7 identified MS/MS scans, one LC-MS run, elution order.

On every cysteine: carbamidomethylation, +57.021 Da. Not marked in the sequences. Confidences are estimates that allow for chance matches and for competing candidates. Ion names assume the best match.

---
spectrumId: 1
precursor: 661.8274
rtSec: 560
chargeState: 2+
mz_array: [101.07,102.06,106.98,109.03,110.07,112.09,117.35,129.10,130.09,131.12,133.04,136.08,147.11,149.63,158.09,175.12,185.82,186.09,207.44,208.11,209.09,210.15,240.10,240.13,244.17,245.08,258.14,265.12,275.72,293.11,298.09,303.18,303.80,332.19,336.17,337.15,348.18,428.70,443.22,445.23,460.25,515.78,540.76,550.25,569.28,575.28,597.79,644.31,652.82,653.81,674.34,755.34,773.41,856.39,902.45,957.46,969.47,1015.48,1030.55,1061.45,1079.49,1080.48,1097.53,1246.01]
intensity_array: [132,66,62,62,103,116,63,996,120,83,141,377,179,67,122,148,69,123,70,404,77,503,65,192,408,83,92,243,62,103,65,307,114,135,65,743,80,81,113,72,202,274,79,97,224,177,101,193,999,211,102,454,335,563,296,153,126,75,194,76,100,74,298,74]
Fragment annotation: 101.07 is a1 | 102.06 is immonium E | 110.07 is immonium H | 112.09 is immonium R-NH3 | 158.09 is y1-NH3 | 175.12 is y1 | 208.11 is b2-H2O | 209.09 is b2-NH3 | 303.18 is y2 | 337.15 is b3-NH3 | 428.70 is y7^2+ | 540.76 is y9-NH3^2+ | 569.28 is y4 | 597.79 is y10^2+ | 652.82 is precursor-H2O^2+ | 755.34 is y6 | 856.39 is y7 | 969.47 is y8 | 1097.53 is y9
Sequence: QPQLTGEHEQR [99%]
Bonds covered: 8 of 10
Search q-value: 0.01
Source protein: Uncharacterized protein LOC116301201 isoform X1 (LOC116301201, A0A6P8IGX7)
Order not fixed by the main ion series: G6-E7, H8-E9

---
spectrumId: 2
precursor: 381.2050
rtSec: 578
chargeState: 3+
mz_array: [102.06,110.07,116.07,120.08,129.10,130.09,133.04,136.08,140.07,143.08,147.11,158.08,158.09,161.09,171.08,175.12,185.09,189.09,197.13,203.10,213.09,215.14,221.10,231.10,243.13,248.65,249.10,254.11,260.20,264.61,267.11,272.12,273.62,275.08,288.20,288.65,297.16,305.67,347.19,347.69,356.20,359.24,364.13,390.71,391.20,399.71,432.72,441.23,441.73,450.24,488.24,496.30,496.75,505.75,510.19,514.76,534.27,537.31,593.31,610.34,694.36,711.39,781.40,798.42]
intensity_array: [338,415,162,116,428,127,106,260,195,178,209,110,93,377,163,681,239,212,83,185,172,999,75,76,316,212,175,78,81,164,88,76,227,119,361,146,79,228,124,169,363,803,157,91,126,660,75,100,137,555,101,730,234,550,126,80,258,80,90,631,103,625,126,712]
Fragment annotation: 102.06 is immonium E | 110.07 is immonium H | 158.09 is y1-NH3 | 161.09 is internal TS-CO | 171.08 is internal TS-H2O | 175.12 is y1 | 189.09 is internal TS | 203.10 is internal ET-CO | 213.09 is internal ET-H2O | 215.14 is a2 | 231.10 is internal ET | 243.13 is b2 | 248.65 is y4^2+ | 288.20 is y2 | 297.16 is y5-NH3^2+ | 305.67 is y5^2+ | 347.19 is y6-H2O^2+ | 347.69 is y6-NH3^2+ | 356.20 is y6^2+ | 359.24 is y3 | 390.71 is y7-H2O^2+ | 391.20 is y7-NH3^2+ | 399.71 is y7^2+ | 441.23 is y8-H2O^2+ | 441.73 is y8-NH3^2+ | 450.24 is y8^2+ | 496.30 is y4 | 505.75 is y9-H2O^2+ | 514.76 is y9^2+ | 593.31 is y5-NH3 | 610.34 is y5 | 694.36 is y6-NH3 | 711.39 is y6 | 781.40 is y7-NH3 | 798.42 is y7
Sequence: IETSTNHAIR [99%]
Bonds covered: 9 of 9
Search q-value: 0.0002
Source protein: Collagen alpha-1(XII) chain-like isoform X1 (LOC116294037, A0A6P8HM18)
Order not fixed by the main ion series: none

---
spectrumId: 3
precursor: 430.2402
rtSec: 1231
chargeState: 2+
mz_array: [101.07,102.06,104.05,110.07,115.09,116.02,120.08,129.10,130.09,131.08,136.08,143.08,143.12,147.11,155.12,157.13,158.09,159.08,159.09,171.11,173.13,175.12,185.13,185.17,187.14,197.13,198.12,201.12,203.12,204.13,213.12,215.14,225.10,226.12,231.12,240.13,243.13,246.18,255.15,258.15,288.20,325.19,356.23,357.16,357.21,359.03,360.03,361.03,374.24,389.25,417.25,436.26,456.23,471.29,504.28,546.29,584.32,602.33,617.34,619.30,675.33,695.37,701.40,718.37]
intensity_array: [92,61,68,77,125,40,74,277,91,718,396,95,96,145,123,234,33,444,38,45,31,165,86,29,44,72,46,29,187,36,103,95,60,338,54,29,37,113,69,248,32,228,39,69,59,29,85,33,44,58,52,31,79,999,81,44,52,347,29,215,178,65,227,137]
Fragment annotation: 101.07 is immonium Q | 104.05 is immonium M | 129.10 is y1-H2O | 130.09 is y1-NH3 | 131.08 is a2 | 143.12 is internal AV-CO | 147.11 is y1 | 159.08 is b2 | 171.11 is internal AV | 198.12 is internal PQ-CO | 203.12 is internal VM-CO | 226.12 is internal PQ | 231.12 is internal VM | 240.13 is b3-H2O | 246.18 is y2 | 258.15 is b3 | 325.19 is internal PQV | 356.23 is y3-H2O | 357.16 is internal MPQ | 357.21 is y3-NH3 | 374.24 is y3 | 456.23 is internal VMPQ | 471.29 is y4 | 602.33 is y5 | 701.40 is y6
Sequence: SAVMPQVK [99%]
Bonds covered: 6 of 7
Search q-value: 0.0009
Order not fixed by the main ion series: S1-A2

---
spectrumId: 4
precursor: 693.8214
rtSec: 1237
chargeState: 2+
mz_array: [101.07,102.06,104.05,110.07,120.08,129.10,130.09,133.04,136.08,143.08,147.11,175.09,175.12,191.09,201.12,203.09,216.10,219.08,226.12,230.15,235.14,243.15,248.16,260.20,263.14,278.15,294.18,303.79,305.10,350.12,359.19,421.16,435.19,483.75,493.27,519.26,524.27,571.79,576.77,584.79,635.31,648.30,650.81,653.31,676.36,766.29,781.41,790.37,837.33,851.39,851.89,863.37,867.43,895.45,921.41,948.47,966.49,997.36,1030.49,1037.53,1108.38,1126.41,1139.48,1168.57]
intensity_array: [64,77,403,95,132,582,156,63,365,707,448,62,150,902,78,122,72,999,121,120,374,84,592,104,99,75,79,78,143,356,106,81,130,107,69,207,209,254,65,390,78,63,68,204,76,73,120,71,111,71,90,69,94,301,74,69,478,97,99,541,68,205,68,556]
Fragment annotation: 102.06 is immonium E | 104.05 is immonium M | 120.08 is immonium F | 129.10 is y1-H2O | 130.09 is y1-NH3 | 147.11 is y1 | 175.09 is a2 | 203.09 is b2 | 230.15 is y2-H2O | 248.16 is y2 | 350.12 is internal MMS | 359.19 is y3-H2O | 421.16 is b4 | 483.75 is y8^2+ | 524.27 is y4 | 635.31 is y5-H2O | 653.31 is y5 | 781.41 is y6 | 863.37 is b8 | 895.45 is y7 | 948.47 is y8-H2O | 966.49 is y8 | 1139.48 is b10
Sequence: AMMSANKEFETK [90%]
Bonds covered: 8 of 11
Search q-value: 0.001
Source protein: Myosin heavy chain, striated muscle-like isoform X1 (LOC116299520, A0A6P8IE54)
Order not fixed by the main ion series: A1-M2, M3-S4, F9-E10

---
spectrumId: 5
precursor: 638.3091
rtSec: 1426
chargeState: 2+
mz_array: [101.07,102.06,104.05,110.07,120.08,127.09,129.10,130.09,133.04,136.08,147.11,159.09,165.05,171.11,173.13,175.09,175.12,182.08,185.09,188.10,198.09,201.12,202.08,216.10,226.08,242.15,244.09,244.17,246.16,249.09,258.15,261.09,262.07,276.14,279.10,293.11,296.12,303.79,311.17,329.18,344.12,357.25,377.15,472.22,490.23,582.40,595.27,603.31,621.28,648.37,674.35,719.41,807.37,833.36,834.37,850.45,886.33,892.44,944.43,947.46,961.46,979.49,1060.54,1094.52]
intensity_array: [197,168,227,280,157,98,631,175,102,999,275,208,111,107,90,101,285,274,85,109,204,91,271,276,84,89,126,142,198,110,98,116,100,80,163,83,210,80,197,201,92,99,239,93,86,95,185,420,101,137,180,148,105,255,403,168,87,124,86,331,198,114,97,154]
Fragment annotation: 102.06 is immonium E | 175.12 is y1 | 202.08 is b2 | 246.16 is y2 | 833.36 is y7 | 944.43 is y8-NH3 | 961.46 is y8
Sequence: SNLKDELDDAR [90%]
Bonds covered: 5 of 10
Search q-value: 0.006
Source protein: Major antigen-like (LOC116302482, A0A6P8ILJ0)
Order not fixed by the main ion series: S1-N2, D5-D9

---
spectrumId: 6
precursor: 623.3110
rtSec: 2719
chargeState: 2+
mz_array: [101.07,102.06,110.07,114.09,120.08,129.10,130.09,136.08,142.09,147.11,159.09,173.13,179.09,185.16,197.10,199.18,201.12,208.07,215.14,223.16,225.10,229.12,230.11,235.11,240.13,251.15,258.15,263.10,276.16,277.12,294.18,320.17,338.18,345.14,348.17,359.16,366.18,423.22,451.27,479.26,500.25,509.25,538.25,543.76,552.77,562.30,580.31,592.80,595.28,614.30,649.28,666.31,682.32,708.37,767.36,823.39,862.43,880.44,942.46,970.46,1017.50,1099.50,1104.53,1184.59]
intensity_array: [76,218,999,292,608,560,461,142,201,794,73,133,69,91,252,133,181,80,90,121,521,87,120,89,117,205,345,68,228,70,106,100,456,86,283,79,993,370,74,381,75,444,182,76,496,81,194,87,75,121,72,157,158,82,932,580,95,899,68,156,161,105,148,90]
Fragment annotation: 101.07 is immonium Q | 102.06 is immonium E | 110.07 is immonium H | 114.09 is a1 | 120.08 is immonium F | 129.10 is y1-H2O | 130.09 is y1-NH3 | 142.09 is b1 | 147.11 is y1 | 197.10 is internal SH-CO | 201.12 is a2 | 215.14 is internal LT | 223.16 is internal HL-CO | 225.10 is internal SH | 229.12 is b2 | 230.11 is internal TQ | 235.11 is internal DF-CO | 251.15 is internal HL | 258.15 is y2-H2O | 263.10 is internal DF | 276.16 is y2 | 277.12 is internal FE | 338.18 is a3 | 345.14 is internal TQD | 348.17 is b3-H2O | 366.18 is b3 | 423.22 is y3 | 451.27 is a4 | 479.26 is b4 | 500.25 is y8-H2O^2+ | 509.25 is y8^2+ | 538.25 is y4 | 543.76 is y9-H2O^2+ | 552.77 is y9^2+ | 562.30 is b5-H2O | 580.31 is b5 | 614.30 is precursor-H2O^2+ | 649.28 is y5-NH3 | 666.31 is y5 | 708.37 is b6 | 767.36 is y6 | 823.39 is b7 | 862.43 is y7-H2O | 880.44 is y7 | 942.46 is a8 | 970.46 is b8 | 1017.50 is y8 | 1099.50 is b9 | 1104.53 is y9
Sequence: [Acetyl]-VSHLTQDFEK [99%]
Bonds covered: 9 of 9
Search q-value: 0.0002
Source protein: phenylalanine--tRNA ligase (LOC116287962, A0A6P8HDA5)
Order not fixed by the main ion series: none

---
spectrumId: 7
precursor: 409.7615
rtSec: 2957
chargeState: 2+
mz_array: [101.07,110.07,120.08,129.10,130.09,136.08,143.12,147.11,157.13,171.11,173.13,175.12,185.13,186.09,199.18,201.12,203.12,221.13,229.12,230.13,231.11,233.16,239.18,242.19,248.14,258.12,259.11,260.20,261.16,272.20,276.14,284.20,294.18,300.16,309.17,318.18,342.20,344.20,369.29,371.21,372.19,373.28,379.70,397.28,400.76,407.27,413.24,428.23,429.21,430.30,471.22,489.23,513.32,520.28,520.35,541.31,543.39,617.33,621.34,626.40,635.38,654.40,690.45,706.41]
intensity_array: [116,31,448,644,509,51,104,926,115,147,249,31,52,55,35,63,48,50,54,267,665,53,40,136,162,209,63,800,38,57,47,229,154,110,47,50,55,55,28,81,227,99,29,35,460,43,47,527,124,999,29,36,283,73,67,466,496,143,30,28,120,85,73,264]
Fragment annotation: 101.07 is a1 | 120.08 is immonium F | 129.10 is y1-H2O | 130.09 is y1-NH3 | 143.12 is internal LG-CO | 147.11 is y1 | 171.11 is internal LG | 233.16 is internal FL-CO | 242.19 is y2-H2O | 248.14 is a2 | 258.12 is b2-H2O | 259.11 is b2-NH3 | 260.20 is y2 | 261.16 is internal FL | 272.20 is y5^2+ | 276.14 is b2 | 284.20 is internal LGI | 318.18 is internal FLG | 371.21 is b3-H2O | 372.19 is b3-NH3 | 373.28 is y3 | 397.28 is internal LGIL | 400.76 is precursor-H2O^2+ | 428.23 is b4-H2O | 429.21 is b4-NH3 | 430.30 is y4 | 541.31 is b5-H2O | 543.39 is y5 | 654.40 is b6-H2O | 690.45 is y6
Sequence: QFLGILK [99%]
Bonds covered: 6 of 6
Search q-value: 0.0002
Source protein: Fibrinogen C domain-containing protein 1-like (LOC116293586, A0A6P8HMF2)
Order not fixed by the main ion series: none

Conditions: Biological source: Actinia fragacea. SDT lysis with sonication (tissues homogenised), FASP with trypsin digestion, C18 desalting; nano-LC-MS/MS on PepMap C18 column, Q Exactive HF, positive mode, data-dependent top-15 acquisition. Sample details: extract: SDT buffer protein extract, trypsin digest. The proteins had been digested by trypsin. Which instrument and fragmentation? Q Exactive HF and HCD.